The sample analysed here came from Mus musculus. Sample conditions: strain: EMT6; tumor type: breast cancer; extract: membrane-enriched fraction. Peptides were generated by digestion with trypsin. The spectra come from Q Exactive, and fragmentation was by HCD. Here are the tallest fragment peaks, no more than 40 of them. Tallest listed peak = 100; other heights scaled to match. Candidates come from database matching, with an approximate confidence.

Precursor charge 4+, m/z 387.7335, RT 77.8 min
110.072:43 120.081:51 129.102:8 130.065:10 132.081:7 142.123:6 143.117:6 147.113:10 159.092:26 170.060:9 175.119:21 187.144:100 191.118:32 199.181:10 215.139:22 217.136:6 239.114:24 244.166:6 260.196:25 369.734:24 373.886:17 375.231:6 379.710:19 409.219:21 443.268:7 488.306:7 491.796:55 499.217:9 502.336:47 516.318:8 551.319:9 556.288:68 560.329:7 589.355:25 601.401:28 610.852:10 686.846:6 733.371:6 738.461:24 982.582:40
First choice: TLITHPFHVITLR 99%
Error: +4.2 ppm | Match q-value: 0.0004 | Protein match: Mitochondrial carrier homolog 2 (Mtch2, Q791V5) | Location: 135-147 | Taxon: Mus musculus | Order taken from the database: T1-L2, I10-L12
Peak identities:
y1	175.119
y4	502.336
y5	601.401
y6	738.461
y6^2+	369.734
y7^2+	443.268
y8	982.582
y8^2+	491.796
y9^2+	560.329
y9^3+	373.886
y10^2+	610.852
b2	215.139
y9-H2O^2+	551.319
a2	187.144
internal TH	239.114
Imm-H	110.072
Imm-F	120.081